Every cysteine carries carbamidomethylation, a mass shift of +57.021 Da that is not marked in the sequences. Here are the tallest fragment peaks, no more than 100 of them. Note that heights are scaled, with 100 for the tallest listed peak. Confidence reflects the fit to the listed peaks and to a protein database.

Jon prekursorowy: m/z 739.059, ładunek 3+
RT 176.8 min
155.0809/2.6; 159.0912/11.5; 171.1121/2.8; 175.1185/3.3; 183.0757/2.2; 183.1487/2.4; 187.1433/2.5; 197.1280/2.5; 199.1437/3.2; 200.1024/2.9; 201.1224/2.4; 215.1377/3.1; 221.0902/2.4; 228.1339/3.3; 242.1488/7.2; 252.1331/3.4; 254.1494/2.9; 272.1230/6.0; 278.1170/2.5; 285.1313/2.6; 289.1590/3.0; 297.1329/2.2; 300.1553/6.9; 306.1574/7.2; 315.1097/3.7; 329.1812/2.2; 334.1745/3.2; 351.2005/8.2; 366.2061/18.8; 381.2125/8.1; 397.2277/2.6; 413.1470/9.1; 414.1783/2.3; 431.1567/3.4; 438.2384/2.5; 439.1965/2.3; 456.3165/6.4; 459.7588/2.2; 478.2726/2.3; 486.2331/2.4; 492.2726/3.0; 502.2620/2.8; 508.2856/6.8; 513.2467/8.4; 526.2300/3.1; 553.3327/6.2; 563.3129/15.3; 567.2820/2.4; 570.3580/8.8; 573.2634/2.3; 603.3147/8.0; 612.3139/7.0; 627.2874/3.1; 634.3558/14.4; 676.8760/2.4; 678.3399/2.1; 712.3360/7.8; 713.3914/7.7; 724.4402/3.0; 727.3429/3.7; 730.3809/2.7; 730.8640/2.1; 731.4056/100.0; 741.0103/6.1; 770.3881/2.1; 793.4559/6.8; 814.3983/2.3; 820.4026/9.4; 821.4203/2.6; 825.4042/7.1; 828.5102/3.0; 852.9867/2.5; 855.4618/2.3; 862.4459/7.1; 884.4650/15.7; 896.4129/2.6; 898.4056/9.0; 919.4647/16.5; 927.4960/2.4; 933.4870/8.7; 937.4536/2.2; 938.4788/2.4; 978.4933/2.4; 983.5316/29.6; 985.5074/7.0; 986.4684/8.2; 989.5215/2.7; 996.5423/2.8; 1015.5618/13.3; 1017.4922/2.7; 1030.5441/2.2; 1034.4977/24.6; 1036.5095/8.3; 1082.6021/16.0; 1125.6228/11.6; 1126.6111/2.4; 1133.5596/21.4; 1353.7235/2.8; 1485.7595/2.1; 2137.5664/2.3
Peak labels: 155.0809 [PG internal], 187.1433 [IT-CO internal], 197.1280 [IT-H2O internal], 199.1437 [VV internal], 215.1377 [IT internal], 228.1339 [IN internal], 252.1331 [PPG internal], 254.1494 [PGV internal], 272.1230 [VDG internal], 315.1097 [PGC internal], 329.1812 [TIN internal], 334.1745 [VSF internal], 351.2005 [PPGV internal], 366.2061 [y7++], 381.2125 [y3], 414.1783 [PGCV internal], 456.3165 [b4], 492.2726 [b9++], 513.2467 [PGCVV internal], 553.3327 [b5-NH3], 567.2820 [y11++], 570.3580 [b5], 612.3139 [PGCVVV internal], 634.3558 [y6], 713.3914 [y7-H2O], 724.4402 [b7], 731.4056 [y7], 814.3983 [y16-H2O++], 862.4459 [y8], 884.4650 [b8], 919.4647 [y9], 978.4933 [y19-H2O++], 983.5316 [b9], 1034.4977 [y10], 1082.6021 [b10], 1133.5596 [y11], 1353.7235 [b13]
Potential peptides:
- KITINPGCVVVDGMPPGVSFK (0.99)
Modifications: only the fixed ones | Chemical formula: C99H163N25O28S2 | Matched intensity: 57% | From protein: General transcription factor II-I (GTF2I, P78347) | Residues: 896-916 | Taxon: Homo sapiens | Observed mass: 2214.155 Da

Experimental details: The analysed material came from Homo sapiens. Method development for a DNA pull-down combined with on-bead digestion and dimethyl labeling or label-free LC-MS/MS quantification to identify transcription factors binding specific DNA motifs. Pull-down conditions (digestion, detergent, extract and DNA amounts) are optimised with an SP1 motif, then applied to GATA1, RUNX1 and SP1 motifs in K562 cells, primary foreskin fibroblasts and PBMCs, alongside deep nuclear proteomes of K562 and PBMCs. Experimental condition: strain: K562; treatment: none (nuclear proteome); extract: nuclear extract, FASP digest; method: label-free, UPS2 spike-in. The protein sample was treated with trypsin for digestion. Ions fragmented via HCD.